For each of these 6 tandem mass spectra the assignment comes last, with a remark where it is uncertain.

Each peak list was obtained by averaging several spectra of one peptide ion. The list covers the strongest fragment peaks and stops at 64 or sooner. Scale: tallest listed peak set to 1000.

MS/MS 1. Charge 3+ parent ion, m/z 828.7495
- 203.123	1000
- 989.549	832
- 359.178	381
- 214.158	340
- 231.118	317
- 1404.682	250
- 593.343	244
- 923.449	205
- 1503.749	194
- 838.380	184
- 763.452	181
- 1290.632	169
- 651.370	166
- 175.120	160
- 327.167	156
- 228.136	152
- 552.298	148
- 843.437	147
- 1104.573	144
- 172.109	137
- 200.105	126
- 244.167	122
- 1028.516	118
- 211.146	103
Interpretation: MVQAPIFH[+57.0215]VNADDPEAVAFVTR - 90%
Protein's organism: Escherichia coli | Order taken from the database: M1-V2, A4-H8, A11-D12, P14-E15, A16-V17, A18-T21
Peak labels:
- 203.123	1000 a2
- 989.549	832 y9
- 359.178	381 b3
- 214.158	340 ?
- 231.118	317 b2
- 1404.682	250 y13
- 593.343	244 y5
- 923.449	205 ?
- 1503.749	194 y14
- 838.380	184 ?
- 763.452	181 y7
- 1290.632	169 y12
- 651.370	166 internal PIFH[+57.0215]V
- 175.120	160 y1
- 327.167	156 ?
- 228.136	152 internal VQ
- 552.298	148 internal PIFH[+57.0215]
- 843.437	147 ?
- 1104.573	144 y10
- 172.109	137 internal QA-CO
- 200.105	126 internal QA
- 244.167	122 ?
- 1028.516	118 ?
- 211.146	103 internal PI

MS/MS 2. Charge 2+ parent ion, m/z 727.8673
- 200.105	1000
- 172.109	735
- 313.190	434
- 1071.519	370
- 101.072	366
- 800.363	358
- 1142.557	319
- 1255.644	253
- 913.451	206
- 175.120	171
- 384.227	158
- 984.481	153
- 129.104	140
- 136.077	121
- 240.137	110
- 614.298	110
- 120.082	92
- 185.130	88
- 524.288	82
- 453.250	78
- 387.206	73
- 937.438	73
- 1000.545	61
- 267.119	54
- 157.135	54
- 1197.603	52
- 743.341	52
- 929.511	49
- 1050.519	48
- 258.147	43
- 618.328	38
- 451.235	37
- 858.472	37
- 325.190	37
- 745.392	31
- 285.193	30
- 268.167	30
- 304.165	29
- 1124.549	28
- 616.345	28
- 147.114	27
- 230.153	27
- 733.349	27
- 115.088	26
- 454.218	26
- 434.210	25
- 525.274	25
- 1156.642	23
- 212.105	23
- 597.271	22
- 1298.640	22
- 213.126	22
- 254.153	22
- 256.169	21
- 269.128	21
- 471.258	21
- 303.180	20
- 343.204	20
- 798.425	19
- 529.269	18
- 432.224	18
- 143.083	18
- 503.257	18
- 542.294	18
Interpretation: [+57.0215]-AALASALGEYFER - 99%
Protein's organism: Escherichia coli | Order taken from the database: A1-A2
Peak labels:
- 200.105	1000 b2
- 172.109	735 a2
- 313.190	434 b3
- 1071.519	370 y9
- 101.072	366 a1
- 800.363	358 y6
- 1142.557	319 y10
- 1255.644	253 y11
- 913.451	206 y7
- 175.120	171 y1
- 384.227	158 b4
- 984.481	153 y8
- 129.104	140 ?
- 136.077	121 imm Y
- 240.137	110 ?
- 614.298	110 y4
- 120.082	92 imm F
- 185.130	88 internal AL
- 524.288	82 b6-H2O
- 453.250	78 b5-H2O
- 387.206	73 ?
- 937.438	73 ?
- 1000.545	61 ?
- 267.119	54 ?
- 157.135	54 internal AL-CO
- 1197.603	52 ?
- 743.341	52 y5
- 929.511	49 ?
- 1050.519	48 ?
- 258.147	43 ?
- 618.328	38 ?
- 451.235	37 y3
- 858.472	37 ?
- 325.190	37 ?
- 745.392	31 ?
- 285.193	30 a3
- 268.167	30 ?
- 304.165	29 y2
- 1124.549	28 y10-H2O
- 616.345	28 ?
- 147.114	27 ?
- 230.153	27 ?
- 733.349	27 ?
- 115.088	26 ?
- 454.218	26 ?
- 434.210	25 y3-NH3
- 525.274	25 ?
- 1156.642	23 ?
- 212.105	23 ?
- 597.271	22 y4-NH3
- 1298.640	22 ?
- 213.126	22 ?
- 254.153	22 ?
- 256.169	21 internal ALA
- 269.128	21 ?
- 471.258	21 b5
- 303.180	20 ?
- 343.204	20 internal ALAS
- 798.425	19 ?
- 529.269	18 ?
- 432.224	18 ?
- 143.083	18 ?
- 503.257	18 ?
- 542.294	18 b6

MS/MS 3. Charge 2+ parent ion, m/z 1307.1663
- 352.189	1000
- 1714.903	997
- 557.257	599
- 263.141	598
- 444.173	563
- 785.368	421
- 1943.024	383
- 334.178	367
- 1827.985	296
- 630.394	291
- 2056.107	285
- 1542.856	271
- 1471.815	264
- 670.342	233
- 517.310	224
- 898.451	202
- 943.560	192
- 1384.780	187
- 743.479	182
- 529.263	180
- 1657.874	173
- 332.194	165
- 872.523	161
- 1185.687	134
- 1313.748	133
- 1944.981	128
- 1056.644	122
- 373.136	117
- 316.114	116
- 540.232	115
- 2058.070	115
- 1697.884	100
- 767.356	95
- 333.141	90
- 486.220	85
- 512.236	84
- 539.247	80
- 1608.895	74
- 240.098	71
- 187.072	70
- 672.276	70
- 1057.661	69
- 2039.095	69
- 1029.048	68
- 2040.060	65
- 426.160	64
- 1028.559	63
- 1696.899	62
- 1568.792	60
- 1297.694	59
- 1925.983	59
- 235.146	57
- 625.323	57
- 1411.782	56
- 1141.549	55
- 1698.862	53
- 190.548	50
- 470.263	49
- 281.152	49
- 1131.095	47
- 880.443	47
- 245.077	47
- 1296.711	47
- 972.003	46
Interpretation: ADEQILDIGDASAQELAEILK[+58.0055]NAK - 90%
Protein's organism: Escherichia coli | Order taken from the database: A1-D2, G9-A11, S12-K21, N22-K24
Peak labels:
- 352.189	1000 ?
- 1714.903	997 ?
- 557.257	599 b5
- 263.141	598 ?
- 444.173	563 b4
- 785.368	421 b7
- 1943.024	383 ?
- 334.178	367 ?
- 1827.985	296 ?
- 630.394	291 ?
- 2056.107	285 ?
- 1542.856	271 ?
- 1471.815	264 ?
- 670.342	233 b6
- 517.310	224 ?
- 898.451	202 b8
- 943.560	192 ?
- 1384.780	187 ?
- 743.479	182 ?
- 529.263	180 a5
- 1657.874	173 ?
- 332.194	165 y3
- 872.523	161 ?
- 1185.687	134 ?
- 1313.748	133 ?
- 1944.981	128 ?
- 1056.644	122 ?
- 373.136	117 internal DEQ
- 316.114	116 b3
- 540.232	115 b5-NH3
- 2058.070	115 ?
- 1697.884	100 y16-H2O
- 767.356	95 b7-H2O
- 333.141	90 ?
- 486.220	85 internal DEQI
- 512.236	84 ?
- 539.247	80 b5-H2O
- 1608.895	74 ?
- 240.098	71 ?
- 187.072	70 b2
- 672.276	70 ?
- 1057.661	69 ?
- 2039.095	69 ?
- 1029.048	68 y19²⁺
- 2040.060	65 y19-NH3
- 426.160	64 b4-H2O
- 1028.559	63 ?
- 1696.899	62 ?
- 1568.792	60 ?
- 1297.694	59 y11-NH3
- 1925.983	59 y18-H2O
- 235.146	57 ?
- 625.323	57 ?
- 1411.782	56 ?
- 1141.549	55 b11
- 1698.862	53 y16-NH3
- 190.548	50 ?
- 470.263	49 internal QILD
- 281.152	49 ?
- 1131.095	47 ?
- 880.443	47 b8-H2O
- 245.077	47 ?
- 1296.711	47 y11-H2O
- 972.003	46 ?

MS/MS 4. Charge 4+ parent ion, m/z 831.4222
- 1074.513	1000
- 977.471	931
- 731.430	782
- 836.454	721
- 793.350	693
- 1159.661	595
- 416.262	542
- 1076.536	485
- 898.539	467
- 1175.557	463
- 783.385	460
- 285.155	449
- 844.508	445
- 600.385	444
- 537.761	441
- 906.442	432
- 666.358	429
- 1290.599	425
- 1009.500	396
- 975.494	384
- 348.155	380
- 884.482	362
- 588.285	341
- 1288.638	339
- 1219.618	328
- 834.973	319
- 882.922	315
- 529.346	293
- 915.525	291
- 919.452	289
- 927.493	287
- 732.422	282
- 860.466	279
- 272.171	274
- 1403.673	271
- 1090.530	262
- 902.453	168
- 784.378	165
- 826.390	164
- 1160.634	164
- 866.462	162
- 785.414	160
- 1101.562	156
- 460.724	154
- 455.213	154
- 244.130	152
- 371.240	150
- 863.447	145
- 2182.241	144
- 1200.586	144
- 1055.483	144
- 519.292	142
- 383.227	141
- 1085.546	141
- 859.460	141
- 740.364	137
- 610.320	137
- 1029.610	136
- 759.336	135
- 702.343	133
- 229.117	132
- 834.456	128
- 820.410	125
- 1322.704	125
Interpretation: LNVM[+43.0058]QNLLTAHPDVQAVFAQNDEMALGALR - 90%
Protein's organism: Escherichia coli | Order taken from the database: L1-F18, A19-N21, G27-R30
Peak labels:
- 1074.513	1000 ?
- 977.471	931 ?
- 731.430	782 y7
- 836.454	721 ?
- 793.350	693 ?
- 1159.661	595 ?
- 416.262	542 y4
- 1076.536	485 ?
- 898.539	467 ?
- 1175.557	463 ?
- 783.385	460 ?
- 285.155	449 ?
- 844.508	445 ?
- 600.385	444 y6
- 537.761	441 ?
- 906.442	432 ?
- 666.358	429 ?
- 1290.599	425 ?
- 1009.500	396 b18-NH3²⁺
- 975.494	384 y9
- 348.155	380 ?
- 884.482	362 ?
- 588.285	341 ?
- 1288.638	339 y12
- 1219.618	328 ?
- 834.973	319 ?
- 882.922	315 ?
- 529.346	293 y5
- 915.525	291 ?
- 919.452	289 ?
- 927.493	287 ?
- 732.422	282 y7 isotope
- 860.466	279 y8
- 272.171	274 ?
- 1403.673	271 ?
- 1090.530	262 ?
- 902.453	168 ?
- 784.378	165 ?
- 826.390	164 ?
- 1160.634	164 ?
- 866.462	162 ?
- 785.414	160 ?
- 1101.562	156 ?
- 460.724	154 ?
- 455.213	154 ?
- 244.130	152 ?
- 371.240	150 ?
- 863.447	145 ?
- 2182.241	144 ?
- 1200.586	144 y11-NH3
- 1055.483	144 ?
- 519.292	142 ?
- 383.227	141 ?
- 1085.546	141 ?
- 859.460	141 ?
- 740.364	137 ?
- 610.320	137 ?
- 1029.610	136 ?
- 759.336	135 ?
- 702.343	133 ?
- 229.117	132 ?
- 834.456	128 ?
- 820.410	125 ?
- 1322.704	125 ?

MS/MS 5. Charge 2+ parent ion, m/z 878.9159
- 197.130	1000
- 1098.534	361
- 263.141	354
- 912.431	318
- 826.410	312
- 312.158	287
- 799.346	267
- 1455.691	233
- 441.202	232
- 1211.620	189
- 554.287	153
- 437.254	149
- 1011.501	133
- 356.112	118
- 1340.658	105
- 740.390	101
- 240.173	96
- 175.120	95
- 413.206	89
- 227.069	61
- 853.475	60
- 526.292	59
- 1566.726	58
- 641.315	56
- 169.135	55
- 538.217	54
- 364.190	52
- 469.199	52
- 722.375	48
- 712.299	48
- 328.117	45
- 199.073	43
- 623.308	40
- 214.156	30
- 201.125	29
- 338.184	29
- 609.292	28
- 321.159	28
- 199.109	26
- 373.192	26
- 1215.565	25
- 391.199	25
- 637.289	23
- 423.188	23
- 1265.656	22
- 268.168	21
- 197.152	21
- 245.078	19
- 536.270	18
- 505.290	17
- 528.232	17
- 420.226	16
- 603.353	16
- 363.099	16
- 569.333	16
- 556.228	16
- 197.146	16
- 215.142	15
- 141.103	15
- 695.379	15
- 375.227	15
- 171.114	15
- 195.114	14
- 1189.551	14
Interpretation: [+57.0215]-IMDELSVISCD[+57.0215]VYR - 60%; alternatively IM[+57.0215]DELSVISCD[+57.0215]VYR - 35%
Protein's organism: Escherichia coli
Peak labels for the leading candidate:
- 197.130	1000 ?
- 1098.534	361 y9
- 263.141	354 ?
- 912.431	318 y7
- 826.410	312 ?
- 312.158	287 ?
- 799.346	267 y6
- 1455.691	233 y12
- 441.202	232 ?
- 1211.620	189 y10
- 554.287	153 ?
- 437.254	149 y3
- 1011.501	133 y8
- 356.112	118 ?
- 1340.658	105 y11
- 740.390	101 ?
- 240.173	96 ?
- 175.120	95 y1
- 413.206	89 ?
- 227.069	61 ?
- 853.475	60 ?
- 526.292	59 ?
- 1566.726	58 ?
- 641.315	56 ?
- 169.135	55 ?
- 538.217	54 ?
- 364.190	52 ?
- 469.199	52 ?
- 722.375	48 ?
- 712.299	48 ?
- 328.117	45 ?
- 199.073	43 ?
- 623.308	40 ?
- 214.156	30 ?
- 201.125	29 ?
- 338.184	29 y2
- 609.292	28 ?
- 321.159	28 y2-NH3
- 199.109	26 ?
- 373.192	26 ?
- 1215.565	25 ?
- 391.199	25 ?
- 637.289	23 ?
- 423.188	23 ?
- 1265.656	22 ?
- 268.168	21 ?
- 197.152	21 ?
- 245.078	19 ?
- 536.270	18 ?
- 505.290	17 ?
- 528.232	17 ?
- 420.226	16 y3-NH3
- 603.353	16 ?
- 363.099	16 internal SCD[+57.0215]
- 569.333	16 ?
- 556.228	16 ?
- 197.146	16 ?
- 215.142	15 ?
- 141.103	15 ?
- 695.379	15 ?
- 375.227	15 ?
- 171.114	15 b1
- 195.114	14 ?
- 1189.551	14 ?

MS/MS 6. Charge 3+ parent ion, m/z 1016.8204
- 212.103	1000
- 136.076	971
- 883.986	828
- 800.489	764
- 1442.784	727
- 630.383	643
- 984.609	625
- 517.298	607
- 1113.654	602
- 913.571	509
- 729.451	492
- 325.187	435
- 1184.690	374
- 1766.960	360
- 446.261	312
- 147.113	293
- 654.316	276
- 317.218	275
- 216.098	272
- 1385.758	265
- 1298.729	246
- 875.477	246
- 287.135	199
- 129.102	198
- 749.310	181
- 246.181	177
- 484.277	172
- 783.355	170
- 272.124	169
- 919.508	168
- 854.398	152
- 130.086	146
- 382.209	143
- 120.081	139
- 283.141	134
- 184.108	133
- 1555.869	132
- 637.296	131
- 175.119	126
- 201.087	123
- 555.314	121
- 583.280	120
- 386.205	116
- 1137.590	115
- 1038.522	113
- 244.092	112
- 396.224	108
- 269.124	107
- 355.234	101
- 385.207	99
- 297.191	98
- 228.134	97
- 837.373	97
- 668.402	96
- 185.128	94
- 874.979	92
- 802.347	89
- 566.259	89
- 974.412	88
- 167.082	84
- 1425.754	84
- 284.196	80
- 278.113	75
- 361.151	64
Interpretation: [+100.0160]-M[+15.9949]NTAVGDEGGYAPNLGSNAEALAVIAEAVK - 99%
Protein's organism: Escherichia coli | Order taken from the database: M1-Y11, P13-N14
Peak labels:
- 212.103	1000 internal PN
- 136.076	971 imm Y
- 883.986	828 y18²⁺
- 800.489	764 y8
- 1442.784	727 y15
- 630.383	643 y6
- 984.609	625 y10
- 517.298	607 y5
- 1113.654	602 y11
- 913.571	509 y9
- 729.451	492 y7
- 325.187	435 internal PNL
- 1184.690	374 y12
- 1766.960	360 y18
- 446.261	312 y4
- 147.113	293 y1
- 654.316	276 ?
- 317.218	275 y3
- 216.098	272 internal NT
- 1385.758	265 y14
- 1298.729	246 y13
- 875.477	246 y18-NH3²⁺
- 287.135	199 internal NTA
- 129.102	198 y1-H2O
- 749.310	181 ?
- 246.181	177 y2
- 484.277	172 ?
- 783.355	170 ?
- 272.124	169 internal VGD
- 919.508	168 y19²⁺
- 854.398	152 ?
- 130.086	146 y1-NH3
- 382.209	143 internal PNLG
- 120.081	139 ?
- 283.141	134 internal APN
- 184.108	133 internal PN-CO
- 1555.869	132 y16
- 637.296	131 ?
- 175.119	126 ?
- 201.087	123 internal AE
- 555.314	121 ?
- 583.280	120 internal PNLGSN
- 386.205	116 internal NTAV
- 1137.590	115 ?
- 1038.522	113 ?
- 244.092	112 internal EGG
- 396.224	108 internal APNL
- 269.124	107 internal NTA-H2O
- 355.234	101 internal ALAV
- 385.207	99 internal AEAL
- 297.191	98 ?
- 228.134	97 internal NL
- 837.373	97 ?
- 668.402	96 ?
- 185.128	94 internal AL
- 874.979	92 y18-H2O²⁺
- 802.347	89 ?
- 566.259	89 ?
- 974.412	88 ?
- 167.082	84 ?
- 1425.754	84 y15-NH3
- 284.196	80 internal LAV
- 278.113	75 internal GGY
- 361.151	64 ?

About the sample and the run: Origin (species): Escherichia coli. Fragmentation: HCD.